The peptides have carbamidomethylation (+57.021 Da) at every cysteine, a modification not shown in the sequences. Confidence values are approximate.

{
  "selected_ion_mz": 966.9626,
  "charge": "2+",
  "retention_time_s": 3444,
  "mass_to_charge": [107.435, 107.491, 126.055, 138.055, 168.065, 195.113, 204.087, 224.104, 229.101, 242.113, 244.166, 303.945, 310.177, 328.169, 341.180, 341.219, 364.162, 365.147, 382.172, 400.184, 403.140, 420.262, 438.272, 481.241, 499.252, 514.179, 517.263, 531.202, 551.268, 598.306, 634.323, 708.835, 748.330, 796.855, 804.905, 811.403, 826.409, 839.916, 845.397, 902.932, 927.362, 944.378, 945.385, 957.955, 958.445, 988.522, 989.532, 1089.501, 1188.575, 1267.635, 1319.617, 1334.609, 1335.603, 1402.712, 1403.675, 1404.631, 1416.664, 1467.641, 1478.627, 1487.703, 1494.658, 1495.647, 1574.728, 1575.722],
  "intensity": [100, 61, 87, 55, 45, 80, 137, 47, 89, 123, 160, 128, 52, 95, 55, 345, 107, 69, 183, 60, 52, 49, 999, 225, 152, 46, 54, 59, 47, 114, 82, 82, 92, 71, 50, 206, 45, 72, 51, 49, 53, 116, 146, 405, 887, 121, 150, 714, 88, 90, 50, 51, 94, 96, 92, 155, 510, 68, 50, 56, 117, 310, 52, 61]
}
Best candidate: GTTVSAPMVPSSASQGACPK, 90%
Calculated mass: 1931.9081 Da
Bond coverage: 7 of 19
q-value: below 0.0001
Protein: LIM domain-containing protein 1 (Limd1, Q9QXD8)
Species: Mus musculus
Observed mass: 1931.911 Da
Residues the ladder does not order: G1-V4, P10-C18, P19-K20
Matched peaks:
242.11 b3-H2O
244.17 y2
328.17 internal PMV
341.18 b4-H2O
499.25 b6-H2O
517.26 b6
708.84 y14 2+
826.41 b9-H2O
957.96 prec-H2O 2+
958.45 prec-NH3 2+
1089.50 y11
1188.58 y12
1319.62 y13
1416.66 y14
1487.70 y15
1574.73 y16
1575.72 y16 isotope

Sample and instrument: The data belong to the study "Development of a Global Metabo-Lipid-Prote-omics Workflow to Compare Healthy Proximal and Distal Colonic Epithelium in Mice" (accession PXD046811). Derived from Mus musculus. Experimental condition: genotype: wild type; health: healthy. Digestion was done with trypsin. Acquired on Q Exactive HF-X with HCD.